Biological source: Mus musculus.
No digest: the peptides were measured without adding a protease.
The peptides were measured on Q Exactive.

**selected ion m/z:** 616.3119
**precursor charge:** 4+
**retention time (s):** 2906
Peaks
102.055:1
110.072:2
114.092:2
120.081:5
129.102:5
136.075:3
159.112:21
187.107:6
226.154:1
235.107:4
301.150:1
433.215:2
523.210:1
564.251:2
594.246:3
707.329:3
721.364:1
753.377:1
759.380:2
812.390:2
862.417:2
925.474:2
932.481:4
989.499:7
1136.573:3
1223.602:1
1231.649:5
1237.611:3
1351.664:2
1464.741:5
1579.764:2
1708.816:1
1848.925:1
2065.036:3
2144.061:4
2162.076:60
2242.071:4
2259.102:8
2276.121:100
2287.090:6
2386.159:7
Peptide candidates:
1) SVNPTRVEDLNTFGPKIAGMC(+57.02)R (99%)
Molecular formula: C104H172N32O33S2 | Calculated monoisotopic mass: 2461.2206 Da | Error: -0.9 ppm | Matched intensity: 83% | Backbone bonds with an ion: 14 of 21 | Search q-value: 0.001 | Protein match: Gastrokine-1 (Gkn1, Q9CR36) | Protein positions: 120-141 | Taxon: Mus musculus | Measured neutral mass: 2461.218 Da | Stretches of unproven order: S1-V2, T5-V7, P15-K16, G19-R22
Fragment matches:
102.055  Imm-E
120.081  Imm-F
159.112  a2
187.107  b2
226.154  int. PK
301.150  b3
523.210  y4
594.246  y5
707.329  y6
721.364  y19^3+
759.380  y20^3+
932.481  y8
989.499  y9
1136.573  y10
1237.611  y11
1351.664  y12
1464.741  y13
1579.764  y14
1708.816  y15
2065.036  y18
2144.061  y19-18
2162.076  y19
2259.102  y20-17
2276.121  y20